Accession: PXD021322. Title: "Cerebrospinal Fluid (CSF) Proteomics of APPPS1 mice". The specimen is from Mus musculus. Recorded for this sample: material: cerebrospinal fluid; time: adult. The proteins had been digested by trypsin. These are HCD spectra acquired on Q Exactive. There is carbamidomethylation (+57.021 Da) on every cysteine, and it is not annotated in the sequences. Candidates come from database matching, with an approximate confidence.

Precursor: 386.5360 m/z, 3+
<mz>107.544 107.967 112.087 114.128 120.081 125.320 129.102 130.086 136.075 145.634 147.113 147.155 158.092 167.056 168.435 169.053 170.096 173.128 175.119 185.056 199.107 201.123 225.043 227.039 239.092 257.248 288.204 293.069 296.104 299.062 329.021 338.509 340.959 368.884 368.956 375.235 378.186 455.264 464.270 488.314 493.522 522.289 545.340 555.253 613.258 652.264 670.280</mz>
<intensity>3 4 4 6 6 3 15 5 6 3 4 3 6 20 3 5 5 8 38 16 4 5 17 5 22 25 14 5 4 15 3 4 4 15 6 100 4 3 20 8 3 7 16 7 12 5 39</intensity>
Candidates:
* DDRPEGLSLR: 99%
Modified residues: none
Precursor error: +2.2 ppm
Measured neutral mass: 1156.586 Da
Order taken from the database: R3-E5
Peak identities: 375.235 [y3+], 670.280 [b6+], 175.119 [y1+], 464.270 [y8++], 545.340 [y5+], 288.204 [y2+], 613.258 [b5+], 173.128 [internal LS-CO], 488.314 [y4+], 158.092 [y1-NH3+], 201.123 [internal LS], 652.264 [b6-H2O+], 112.087 [immonium R-NH3], 455.264 [y8-H2O++]